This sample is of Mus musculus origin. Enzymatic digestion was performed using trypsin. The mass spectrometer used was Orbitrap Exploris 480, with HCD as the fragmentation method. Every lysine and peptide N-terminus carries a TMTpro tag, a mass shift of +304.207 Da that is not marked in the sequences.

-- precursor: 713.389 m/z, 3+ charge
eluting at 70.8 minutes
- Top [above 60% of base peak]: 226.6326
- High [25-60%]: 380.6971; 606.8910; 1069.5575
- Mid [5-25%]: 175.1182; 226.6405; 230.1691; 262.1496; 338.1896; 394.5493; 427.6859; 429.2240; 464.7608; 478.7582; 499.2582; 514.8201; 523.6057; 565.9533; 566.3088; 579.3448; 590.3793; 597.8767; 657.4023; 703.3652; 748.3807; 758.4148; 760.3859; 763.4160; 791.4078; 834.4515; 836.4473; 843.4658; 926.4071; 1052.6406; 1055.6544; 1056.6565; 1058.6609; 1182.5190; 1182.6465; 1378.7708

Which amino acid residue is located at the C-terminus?
Arginine, i.e. R.

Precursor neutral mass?
First m/z − 1.00728, then × 3: 2137.145 Da.

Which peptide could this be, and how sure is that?
SSSHGPVLPEADQQILR
Confidence in the match: very strong, 99%

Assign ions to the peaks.
380.70 -> b5²⁺, 478.76 -> b7²⁺, 175.12 -> y1, 657.40 -> y5, 566.31 -> b3, 703.37 -> b4, 760.39 -> b5, 843.47 -> y7, 429.22 -> b6²⁺, 1182.65 -> y10, 1378.77 -> y12

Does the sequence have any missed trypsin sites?
It has none.

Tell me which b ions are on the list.
b3, b4, b5, b6 and b7.

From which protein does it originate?
Autophagy-related protein 2 homolog B (Atg2b, Q80XK6), residues 1393 to 1409.

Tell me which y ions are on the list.
y1, y5, y7, y10 and y12.